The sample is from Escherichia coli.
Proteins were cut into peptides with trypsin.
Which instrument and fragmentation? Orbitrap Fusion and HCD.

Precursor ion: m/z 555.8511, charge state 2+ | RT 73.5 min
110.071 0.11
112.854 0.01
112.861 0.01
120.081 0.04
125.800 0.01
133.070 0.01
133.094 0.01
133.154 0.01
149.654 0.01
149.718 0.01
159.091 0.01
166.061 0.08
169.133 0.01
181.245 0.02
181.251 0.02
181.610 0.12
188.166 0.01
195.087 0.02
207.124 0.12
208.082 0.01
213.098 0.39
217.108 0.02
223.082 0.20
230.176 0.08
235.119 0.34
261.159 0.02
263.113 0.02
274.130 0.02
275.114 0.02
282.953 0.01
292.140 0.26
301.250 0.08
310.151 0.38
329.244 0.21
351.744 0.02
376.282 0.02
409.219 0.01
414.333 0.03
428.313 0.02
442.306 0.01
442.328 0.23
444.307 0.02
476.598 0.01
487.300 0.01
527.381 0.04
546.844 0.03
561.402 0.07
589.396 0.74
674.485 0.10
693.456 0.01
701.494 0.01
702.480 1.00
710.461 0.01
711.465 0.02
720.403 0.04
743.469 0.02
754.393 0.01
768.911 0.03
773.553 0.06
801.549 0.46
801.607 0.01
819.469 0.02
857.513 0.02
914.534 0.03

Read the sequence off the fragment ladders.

Neutral mass 1109.688 Da (precursor m/z 555.8511, 2+).

y series (read from the C-terminus; start 19.018, water plus a proton):
y2 213.098: +194.080 = a gap that fits G + H (order open)
y3 310.151: +97.053 = P
y4 409.219: +99.068 = V
Beyond the last y ion, up to the whole peptide (MH+): 701.48 = an unresolved gap

b ladder (N-terminus first), start = proton (1.007):
b1 329.244: +328.237 = V with the terminal +229.16
b2 442.328: +113.084 = L/I
b3 589.396: +147.068 = F
b4 702.480: +113.084 = L/I
b5 801.549: +99.069 = V
How far from the last b ion to MH+ minus water? 291.14 = a gap that fits Q + Y (order open)

Result: [TMT6plex]-VLFLVP{194.080}, incomplete where a mass is shown. L stands for leucine or isoleucine, which have the same mass.

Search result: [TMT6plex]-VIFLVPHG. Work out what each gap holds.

194.080 = HG (calculated 194.080)
Whole peptide: calculated 1109.680 Da, measured 1109.688.

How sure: 98%
Annotated peaks: immonium H 110.071; immonium F 120.081; y_2-H2O 195.087; internal PH-CO 207.124; y_2 213.098; internal PH 235.119; internal IF 261.159; y_3-H2O 292.140; a_1 301.250; y_3 310.151; b_1 329.244; y_4 409.219; a_2 414.333; b_2 442.328; precursor-H2O++ 546.844; a_3 561.402; b_3 589.396; a_4 674.485; b_4 702.480; a_5 773.553; b_5 801.549